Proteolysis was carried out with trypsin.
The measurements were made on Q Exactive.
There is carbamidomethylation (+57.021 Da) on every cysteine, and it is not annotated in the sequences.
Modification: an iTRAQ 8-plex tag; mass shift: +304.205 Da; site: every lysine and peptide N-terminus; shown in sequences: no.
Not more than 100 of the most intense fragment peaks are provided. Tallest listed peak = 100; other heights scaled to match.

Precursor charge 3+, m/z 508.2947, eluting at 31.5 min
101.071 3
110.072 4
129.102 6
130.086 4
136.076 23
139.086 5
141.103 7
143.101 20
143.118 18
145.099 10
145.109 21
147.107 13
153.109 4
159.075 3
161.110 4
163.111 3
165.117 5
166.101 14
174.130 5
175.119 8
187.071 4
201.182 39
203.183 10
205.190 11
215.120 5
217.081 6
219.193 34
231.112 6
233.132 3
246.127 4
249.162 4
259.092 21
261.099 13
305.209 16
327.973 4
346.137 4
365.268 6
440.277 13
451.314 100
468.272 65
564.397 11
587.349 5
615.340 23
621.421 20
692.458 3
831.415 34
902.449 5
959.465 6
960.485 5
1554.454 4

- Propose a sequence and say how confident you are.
  - YFTDAGLK: 0.99

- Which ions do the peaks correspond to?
  immonium Y (136.076), internal-DA-CO (159.075), internal-DA (187.071), internal-TD (217.081), cleaved tag (305.209), a1 (440.277), y1 (451.314), b1 (468.272), y2 (564.397), a2 (587.349), b2 (615.340), y3 (621.421), y4 (692.458), b4 (831.415), b5 (902.449), b6 (959.465)

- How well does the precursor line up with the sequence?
  Referenced to the computed m/z of 508.2957, the error is -2.0 ppm.

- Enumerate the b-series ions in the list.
  b1, b2, b4, b5 and b6.